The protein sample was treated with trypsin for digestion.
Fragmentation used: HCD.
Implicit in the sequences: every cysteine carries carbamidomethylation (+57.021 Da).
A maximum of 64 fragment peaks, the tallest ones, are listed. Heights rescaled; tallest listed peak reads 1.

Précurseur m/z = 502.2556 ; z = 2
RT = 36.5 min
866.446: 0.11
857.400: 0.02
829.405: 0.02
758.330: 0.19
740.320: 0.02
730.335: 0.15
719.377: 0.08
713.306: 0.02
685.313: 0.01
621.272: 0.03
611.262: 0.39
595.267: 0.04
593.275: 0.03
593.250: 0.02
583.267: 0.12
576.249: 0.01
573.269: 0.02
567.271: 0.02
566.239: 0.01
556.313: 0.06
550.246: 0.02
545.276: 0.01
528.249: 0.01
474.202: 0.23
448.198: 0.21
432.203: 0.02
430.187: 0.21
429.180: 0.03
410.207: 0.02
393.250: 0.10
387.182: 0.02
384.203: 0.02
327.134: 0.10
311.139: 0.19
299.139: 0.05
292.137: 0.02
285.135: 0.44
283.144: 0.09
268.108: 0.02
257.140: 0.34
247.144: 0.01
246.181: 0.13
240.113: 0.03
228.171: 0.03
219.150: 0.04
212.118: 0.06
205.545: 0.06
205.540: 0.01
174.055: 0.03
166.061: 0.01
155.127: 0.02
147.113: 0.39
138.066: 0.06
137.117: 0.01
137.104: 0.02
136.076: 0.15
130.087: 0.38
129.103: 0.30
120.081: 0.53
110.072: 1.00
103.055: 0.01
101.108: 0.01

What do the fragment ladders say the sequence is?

Since the precursor at m/z 502.2556 has charge 2+, its neutral mass is 1002.497 Da.

y-ion series, C-terminus onward, starting at 19.018 (water plus a proton):
y1 147.113: +128.095 = K
y2 246.181: +99.068 = V
y3 393.250: +147.069 = F
y4 556.313: +163.063 = Y
y5 719.377: +163.064 = Y
y6 866.446: +147.069 = F
Gap between the last y ion and the whole peptide (MH+): 137.06 = H

b ions in order from the N-terminus, measured from a proton (1.007):
b2 285.135: +284.128 = a gap consistent with F + H
b3 448.198: +163.063 = Y
b4 611.262: +163.064 = Y
b5 758.330: +147.068 = F
b6 857.400: +99.070 = V
Last b ion to whole peptide (MH+, less water): 128.09 = K

HFYYFVK is the matched peptide, and its calculated mass is 1002.496 Da.

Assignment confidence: very high, 99%
Annotation:
imm K 101.108
imm H 110.072
imm F 120.081
y1-H2O+ 129.103
y1-NH3+ 130.087
imm Y 136.076
y1+ 147.113
FV-CO internal 219.150
y2-H2O+ 228.171
y2+ 246.181
FV internal 247.144
a2+ 257.140
FY-CO internal 283.144
b2+ 285.135
YY-CO internal 299.139
FY internal 311.139
YY internal 327.134
y3+ 393.250
YFV internal 410.207
b3-H2O+ 430.187
b3+ 448.198
FYY internal 474.202
y4+ 556.313
YYFV internal 573.269
a4+ 583.267
b4-H2O+ 593.250
b4+ 611.262
FYYF internal 621.272
y5+ 719.377
a5+ 730.335
b5-H2O+ 740.320
b5+ 758.330
a6+ 829.405
b6+ 857.400
y6+ 866.446